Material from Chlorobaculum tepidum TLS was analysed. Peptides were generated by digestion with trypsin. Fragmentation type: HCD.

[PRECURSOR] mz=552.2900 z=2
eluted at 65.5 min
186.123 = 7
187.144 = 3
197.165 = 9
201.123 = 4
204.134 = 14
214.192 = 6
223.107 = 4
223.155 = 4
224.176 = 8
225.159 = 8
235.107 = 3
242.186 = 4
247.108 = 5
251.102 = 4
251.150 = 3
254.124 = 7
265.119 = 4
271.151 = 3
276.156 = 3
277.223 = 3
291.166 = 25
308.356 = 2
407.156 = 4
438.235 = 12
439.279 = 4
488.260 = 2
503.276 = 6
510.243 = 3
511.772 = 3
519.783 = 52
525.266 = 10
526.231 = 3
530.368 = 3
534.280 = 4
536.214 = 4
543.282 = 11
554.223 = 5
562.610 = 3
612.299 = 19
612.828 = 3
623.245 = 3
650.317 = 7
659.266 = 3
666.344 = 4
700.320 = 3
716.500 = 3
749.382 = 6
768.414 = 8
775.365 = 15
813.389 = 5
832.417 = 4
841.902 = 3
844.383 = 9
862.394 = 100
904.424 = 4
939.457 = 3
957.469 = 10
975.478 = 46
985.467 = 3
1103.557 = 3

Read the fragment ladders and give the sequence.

The precursor m/z of 552.2900 at charge 2+ translates to a neutral mass of 1102.565 Da.

With water plus a proton (19.018) as the starting point, the y ladder from the C-terminus reads:
y2 204.134: +185.116 = possibly G + K
y3 291.166: +87.032 = S
y4 438.235: +147.069 = F
y5 525.266: +87.031 = S
y6 612.299: +87.033 = S
y7 775.365: +163.066 = Y
y8 862.394: +87.029 = S
y9 975.478: +113.084 = L/I
Delta (MH+ - last y): 128.09 = K

b ladder (N-terminus first), start = proton (1.007):
b2 242.186: +241.179 = possibly K + L/I
b(n) 666.344: +424.158 = a gap of unknown composition
b(n) 957.469: +291.125 = possibly Q + Y
The last b ion falls 128.09 short of MH+ minus water, which corresponds to K

From b 957.469, y 204.134 and the neutral mass: 57.02 = G

Matched to KLSYSSFSGK, 1102.566 Da calc. These steps cannot tell L from I.

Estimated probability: 99%
Ion assignments: y2-H2O (186.12) | int(LS) (201.12) | y2 (204.13) | a2 (214.19) | int(SY-CO) (223.11) | b2-H2O (224.18) | b2-NH3 (225.16) | int(SF) (235.11) | b2 (242.19) | int(SY) (251.10) | y3 (291.17) | y4 (438.24) | y5 (525.27) | precursor-H2O^2 (543.28) | y6 (612.30) | b6 (666.34) | y7 (775.37) | y8-H2O (844.38) | y8 (862.39) | b9-H2O (939.46) | b9 (957.47) | y9 (975.48)